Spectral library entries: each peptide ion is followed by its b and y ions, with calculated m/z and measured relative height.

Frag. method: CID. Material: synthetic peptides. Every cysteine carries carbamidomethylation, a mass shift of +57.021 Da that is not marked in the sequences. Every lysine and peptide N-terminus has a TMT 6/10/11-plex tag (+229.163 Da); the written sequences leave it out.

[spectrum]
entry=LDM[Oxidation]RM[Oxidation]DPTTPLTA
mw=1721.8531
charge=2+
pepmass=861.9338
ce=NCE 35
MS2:
[401.239, 30] (y_4+);[458.281, 50] (b_2+);[512.244, 10] (b_6++);[611.294, 10] (b_8++);[661.818, 20] (b_9++);[700.388, 90] (y_7+);[766.886, 30] (b_11++);[817.410, 80] (b_12++);[1023.480, 100] (b_6+);[1265.586, 30] (y_11+)

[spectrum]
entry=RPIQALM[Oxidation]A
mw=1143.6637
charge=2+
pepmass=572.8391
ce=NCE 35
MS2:
[237.090, 16] (y_2+);[350.174, 5] (y_3+);[362.737, 8] (b_4++);[386.271, 25] (b_1+);[398.256, 36] (b_5++);[421.212, 2] (y_4+);[454.798, 100] (b_6++);[483.324, 12] (b_2+);[528.315, 97] (b_7++);[549.270, 6] (y_5+);
[596.408, 8] (b_3+);[662.354, 1] (y_6+);[724.467, 16] (b_4+);[759.407, 11] (y_7+);[795.504, 17] (b_5+);[908.588, 51] (b_6+)

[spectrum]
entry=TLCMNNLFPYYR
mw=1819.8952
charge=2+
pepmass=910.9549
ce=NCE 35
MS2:
[331.218, 13] (b_1+);[338.182, 4] (y_2+);[444.302, 13] (b_2+);[501.246, 5] (y_3+);[543.772, 1] (y_8++);[598.298, 76] (y_4+);[604.333, 24] (b_3+);[689.308, 1] (y_10++);[735.373, 11] (b_4+);[745.367, 41] (y_5+);
[849.416, 22] (b_5+);[858.451, 14] (y_6+);[963.459, 36] (b_6+);[972.494, 19] (y_7+);[1076.543, 61] (b_7+);[1086.537, 22] (y_8+);[1217.577, 20] (y_9+);[1223.611, 100] (b_8+);[1320.664, 2] (b_9+);[1377.608, 33] (y_10+);
[1483.728, 5] (b_10+);[1490.692, 21] (y_11+);[1646.791, 10] (b_11+)

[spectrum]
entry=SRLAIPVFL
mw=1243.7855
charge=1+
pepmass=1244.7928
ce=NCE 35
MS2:
[473.303, 15] (b_2+);[475.292, 3] (y_4+);[586.387, 10] (b_3+);[657.424, 24] (b_4+);[770.509, 45] (b_5+);[772.497, 3] (y_7+);[867.561, 6] (b_6+);[928.598, 8] (y_8+);[966.630, 16] (b_7+);[1113.698, 100] (b_8+)

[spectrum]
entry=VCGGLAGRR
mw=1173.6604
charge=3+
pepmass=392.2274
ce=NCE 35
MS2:
[166.114, 2] (y_2++);[175.119, 56] (y_1+);[194.624, 2] (y_3++);[230.143, 37] (y_4++);[286.685, 11] (y_5++);[315.196, 11] (y_6++);[329.239, 15] (b_1+);[331.220, 6] (y_2+);[343.706, 19] (y_7++);[423.722, 26] (y_8++);
[459.279, 34] (y_4+);[489.269, 15] (b_2+);[500.782, 51] (b_8++);[546.291, 12] (b_3+);[572.363, 4] (y_5+);[603.312, 100] (b_4+);[629.384, 2] (y_6+);[686.406, 2] (y_7+);[716.396, 30] (b_5+);[787.433, 4] (b_6+);
[844.455, 4] (b_7+);[846.436, 2] (y_8+)

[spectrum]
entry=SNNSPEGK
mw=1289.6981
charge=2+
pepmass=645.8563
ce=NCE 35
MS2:
[317.202, 12] (b_1+);[330.200, 3] (y_4++);[376.276, 22] (y_1+);[430.737, 5] (y_6++);[431.245, 18] (b_2+);[433.297, 100] (y_2+);[487.759, 9] (y_7++);[545.288, 57] (b_3+);[562.340, 11] (y_3+);[632.320, 79] (b_4+);
[659.393, 94] (y_4+);[729.373, 6] (b_5+);[746.425, 47] (y_5+);[858.415, 67] (b_6+);[860.468, 23] (y_6+);[915.437, 10] (b_7+);[974.510, 21] (y_7+)

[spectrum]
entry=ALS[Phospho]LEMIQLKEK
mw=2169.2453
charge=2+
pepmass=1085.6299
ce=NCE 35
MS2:
[376.276, 9] (y_1+);[414.291, 3] (b_2+);[505.318, 3] (y_2+);[581.290, 2] (b_3+);[674.425, 3] (y_7++);[694.374, 3] (b_4+);[738.947, 1] (y_8++);[795.489, 2] (y_9++);[823.416, 4] (b_5+);[833.474, 1] (b_10++);
[862.576, 8] (y_3+);[878.988, 9] (y_10++);[897.996, 100] (b_11++);[954.457, 12] (b_6+);[975.660, 7] (y_4+);[1067.541, 36] (b_7+);[1103.719, 8] (y_5+);[1195.599, 2] (b_8+);[1216.803, 7] (y_6+);[1308.684, 2] (b_9+);
[1347.843, 9] (y_7+);[1476.886, 5] (y_8+);[1589.970, 7] (y_9+);[1665.942, 1] (b_10+);[1794.984, 1] (b_11+)

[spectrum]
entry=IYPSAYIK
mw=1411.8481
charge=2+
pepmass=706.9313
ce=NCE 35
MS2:
[343.254, 46] (b_1+);[376.276, 25] (y_1+);[454.276, 3] (y_6++);[489.360, 13] (y_2+);[506.318, 69] (b_2+);[535.808, 7] (y_7++);[603.370, 3] (b_3+);[652.423, 13] (y_3+);[690.402, 6] (b_4+);[723.460, 7] (y_4+);
[761.440, 9] (b_5+);[810.492, 8] (y_5+);[907.545, 100] (y_6+);[924.503, 10] (b_6+);[1037.587, 14] (b_7+);[1070.608, 54] (y_7+)

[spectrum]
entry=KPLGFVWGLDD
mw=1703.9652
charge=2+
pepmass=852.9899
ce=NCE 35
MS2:
[501.331, 16] (b_5++);[550.865, 33] (b_6++);[587.428, 19] (b_1+);[605.257, 8] (y_5+);[643.905, 38] (b_7++);[672.416, 61] (b_8++);[684.481, 5] (b_2+);[704.325, 3] (y_6+);[728.958, 38] (b_9++);[786.471, 100] (b_10++);
[797.565, 20] (b_3+);[1001.655, 10] (b_5+);[1021.499, 1] (y_9+);[1100.723, 23] (b_6+);[1118.552, 8] (y_10+);[1286.802, 5] (b_7+);[1343.824, 2] (b_8+)

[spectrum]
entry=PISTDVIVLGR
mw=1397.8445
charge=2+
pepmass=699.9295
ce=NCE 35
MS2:
[232.140, 2] (y_2+);[327.223, 1] (b_1+);[345.224, 4] (y_3+);[440.307, 17] (b_2+);[444.293, 5] (y_4+);[527.339, 10] (b_3+);[557.377, 7] (y_5+);[628.387, 4] (b_4+);[656.445, 100] (y_6+);[743.414, 98] (b_5+);
[771.472, 8] (y_7+);[842.482, 38] (b_6+);[872.520, 12] (y_8+);[955.566, 37] (b_7+);[959.552, 36] (y_9+);[1054.635, 25] (b_8+);[1072.636, 10] (y_10+);[1167.719, 6] (b_9+);[1224.740, 11] (b_10+)

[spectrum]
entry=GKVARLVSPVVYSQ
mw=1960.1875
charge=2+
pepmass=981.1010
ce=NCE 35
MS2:
[397.172, 2] (y_3+);[496.240, 1] (y_4+);[591.908, 8] (b_7++);[635.424, 11] (b_8++);[644.450, 6] (b_2+);[683.950, 8] (b_9++);[692.361, 6] (y_6+);[733.485, 70] (b_10++);[743.518, 4] (b_3+);[779.393, 4] (y_7+);
[783.019, 100] (b_11++);[814.555, 3] (b_4+);[864.550, 75] (b_12++);[878.462, 1] (y_8+);[908.066, 63] (b_13++);[970.656, 2] (b_5+);[1083.740, 3] (b_6+);[1147.647, 3] (y_10+);[1182.809, 17] (b_7+);[1218.684, 3] (y_11+);
[1269.841, 15] (b_8+);[1317.753, 3] (y_12+);[1465.962, 5] (b_10+);[1565.030, 6] (b_11+);[1728.094, 2] (b_12+)